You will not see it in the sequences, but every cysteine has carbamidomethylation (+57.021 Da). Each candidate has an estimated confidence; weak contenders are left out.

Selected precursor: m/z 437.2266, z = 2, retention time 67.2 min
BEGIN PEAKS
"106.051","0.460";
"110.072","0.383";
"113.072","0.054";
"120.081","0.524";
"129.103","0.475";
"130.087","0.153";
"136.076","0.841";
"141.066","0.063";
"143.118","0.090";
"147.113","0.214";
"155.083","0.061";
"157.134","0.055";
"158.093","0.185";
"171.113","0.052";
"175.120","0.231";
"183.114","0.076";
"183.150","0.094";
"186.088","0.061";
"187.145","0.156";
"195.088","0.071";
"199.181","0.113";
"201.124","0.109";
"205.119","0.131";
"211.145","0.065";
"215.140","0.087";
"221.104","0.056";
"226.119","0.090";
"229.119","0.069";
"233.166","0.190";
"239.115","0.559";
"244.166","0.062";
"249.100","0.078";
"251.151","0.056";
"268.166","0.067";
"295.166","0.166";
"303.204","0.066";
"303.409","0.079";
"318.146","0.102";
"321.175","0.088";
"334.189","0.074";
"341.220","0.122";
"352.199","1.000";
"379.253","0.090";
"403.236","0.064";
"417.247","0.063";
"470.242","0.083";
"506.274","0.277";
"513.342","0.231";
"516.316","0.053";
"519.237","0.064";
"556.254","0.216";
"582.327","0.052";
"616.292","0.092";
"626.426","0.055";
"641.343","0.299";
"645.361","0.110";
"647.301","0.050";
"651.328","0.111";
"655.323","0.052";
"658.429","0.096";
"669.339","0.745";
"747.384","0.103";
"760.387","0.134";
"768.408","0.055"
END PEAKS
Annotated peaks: 106.051 is y1, 110.072 is immonium H, 136.076 is immonium Y, 155.083 is PG internal, 183.150 is LP-CO internal, 205.119 is y2, 211.145 is LP internal, 221.104 is b2-H2O, 239.115 is b2, 251.151 is HL internal, 268.166 is LPG internal, 318.146 is PGY internal, 334.189 is b3-H2O, 352.199 is b3, 506.274 is b5, 641.343 is a6, 651.328 is b6-H2O, 669.339 is b6, 768.408 is b7
Call: THLPGYVS [98%]
Theoretical neutral mass: 872.4392 Da
Precursor mass error: -0.7 ppm
Share of listed intensity explained: 50%
Backbone bonds with an ion: 5 of 7
Protein match: Peroxiredoxin-5 (Prx5, Q960M4)
Organism: Drosophila melanogaster
Termini: one end was not made by the enzyme
Order not shown by the fragments: T1-H2, P4-G5

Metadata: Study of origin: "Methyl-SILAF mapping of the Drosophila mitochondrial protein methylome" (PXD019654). Material from Drosophila melanogaster was analysed. Digest: trypsin. Fragmentation | HCD.